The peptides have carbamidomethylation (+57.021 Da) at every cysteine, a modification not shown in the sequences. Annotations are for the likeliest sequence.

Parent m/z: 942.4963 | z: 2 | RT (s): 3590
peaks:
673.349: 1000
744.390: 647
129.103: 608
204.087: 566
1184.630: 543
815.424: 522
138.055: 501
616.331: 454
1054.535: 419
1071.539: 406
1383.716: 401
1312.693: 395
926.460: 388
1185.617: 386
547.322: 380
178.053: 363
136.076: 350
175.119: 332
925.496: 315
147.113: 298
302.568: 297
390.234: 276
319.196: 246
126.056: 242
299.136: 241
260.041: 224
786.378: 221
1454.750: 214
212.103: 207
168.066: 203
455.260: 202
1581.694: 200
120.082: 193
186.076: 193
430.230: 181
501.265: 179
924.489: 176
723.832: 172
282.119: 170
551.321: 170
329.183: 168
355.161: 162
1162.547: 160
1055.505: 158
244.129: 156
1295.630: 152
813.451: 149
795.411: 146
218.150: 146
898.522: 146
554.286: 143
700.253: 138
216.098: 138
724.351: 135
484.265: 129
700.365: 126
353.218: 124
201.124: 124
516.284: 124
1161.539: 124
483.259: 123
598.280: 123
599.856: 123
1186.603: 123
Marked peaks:
- 673.349: y7
- 744.390: y8
- 129.103: y1-H2O
- 1184.630: y12
- 815.424: y9
- 616.331: y6
- 1054.535: y11-NH3
- 1071.539: y11
- 1383.716: y14
- 1312.693: y13
- 926.460: y10-NH3
- 147.113: y1
- 390.234: y4
- 319.196: y3
- 1454.750: y15
- 430.230: b4
- 501.265: b5
- 924.489: b9-NH3
- 329.183: b3
- 355.161: internal AGPE
- 244.129: internal TAA
- 813.451: b8
- 218.150: y2
- 554.286: b6-H2O
- 216.098: internal SQ
- 700.365: b7
- 201.124: b2
- 483.259: b5-H2O
Rank 1: LSQTAAQLQQAAGPEATAK (99%)
Calculated mass: 1882.9749 Da; Backbone bonds with an ion: 15 of 18; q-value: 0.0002; Observed mass: 1882.978 Da; Order taken from the database: L1-S2, P14-E15

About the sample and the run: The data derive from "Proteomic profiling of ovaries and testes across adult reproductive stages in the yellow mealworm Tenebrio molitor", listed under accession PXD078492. The specimen is from Tenebrio molitor. Gonad proteins digested to peptides; EASY-nLC 1200 with C18 trap and 15 cm analytical column, 120-min gradient, Q Exactive HF, data-dependent acquisition. Conditions of this sample: material: ovary; time: 1 days post-eclosion. The proteins underwent trypsin digestion. Acquisition details: instrument Q Exactive HF, fragmentation HCD.